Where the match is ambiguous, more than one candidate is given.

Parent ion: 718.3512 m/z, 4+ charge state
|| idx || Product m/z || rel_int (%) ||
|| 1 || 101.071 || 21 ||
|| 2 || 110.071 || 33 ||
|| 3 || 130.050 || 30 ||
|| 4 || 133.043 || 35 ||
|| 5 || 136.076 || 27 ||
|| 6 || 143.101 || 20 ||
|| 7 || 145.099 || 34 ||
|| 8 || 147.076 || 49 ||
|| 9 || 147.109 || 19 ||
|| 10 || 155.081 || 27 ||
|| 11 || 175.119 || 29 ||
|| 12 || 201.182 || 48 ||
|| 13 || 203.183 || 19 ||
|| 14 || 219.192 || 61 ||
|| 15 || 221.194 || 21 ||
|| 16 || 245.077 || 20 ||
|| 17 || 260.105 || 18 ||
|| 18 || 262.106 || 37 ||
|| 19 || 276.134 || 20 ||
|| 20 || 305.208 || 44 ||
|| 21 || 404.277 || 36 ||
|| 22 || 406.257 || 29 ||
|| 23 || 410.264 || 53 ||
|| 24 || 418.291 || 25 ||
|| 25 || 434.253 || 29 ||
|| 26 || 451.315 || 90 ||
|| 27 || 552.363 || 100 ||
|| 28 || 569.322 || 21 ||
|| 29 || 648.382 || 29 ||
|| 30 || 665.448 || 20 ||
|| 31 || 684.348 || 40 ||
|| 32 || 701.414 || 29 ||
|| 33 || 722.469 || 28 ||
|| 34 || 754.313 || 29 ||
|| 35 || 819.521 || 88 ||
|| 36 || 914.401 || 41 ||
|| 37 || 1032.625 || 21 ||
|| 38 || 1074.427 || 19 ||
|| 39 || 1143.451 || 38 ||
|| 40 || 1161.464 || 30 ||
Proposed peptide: (itraq8)-TYDNDC(cam)SFQAAVC(cam)TNPGLTK(itraq8) (prob. 0.90)
Intensity explained: 42%
Backbone bonds with an ion: 8 of 19
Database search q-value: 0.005
Protein's organism: Penaeus vannamei
Neutral mass: 2869.376 Da
Stretches of unproven order: N4-N15
Peak assignments: 552.363 (y2); 451.315 (y1); 819.521 (y5); 410.264 (y5^2+); 684.348 (b3); 1143.451 (b7-17); 133.043 (Imm-C(cam)); 406.257 (b1); 722.469 (y4); 136.076 (Imm-Y); 569.322 (b2); 101.071 (Imm-Q); 665.448 (y3)

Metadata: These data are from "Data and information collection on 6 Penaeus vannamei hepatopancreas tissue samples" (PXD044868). The sample comes from Penaeus vannamei. The sample: material: hepatopancreas; treatment: white spot syndrome virus infection; time: 12 h post infection. Digestion protease: trypsin. Instrument of acquisition: Q Exactive HF.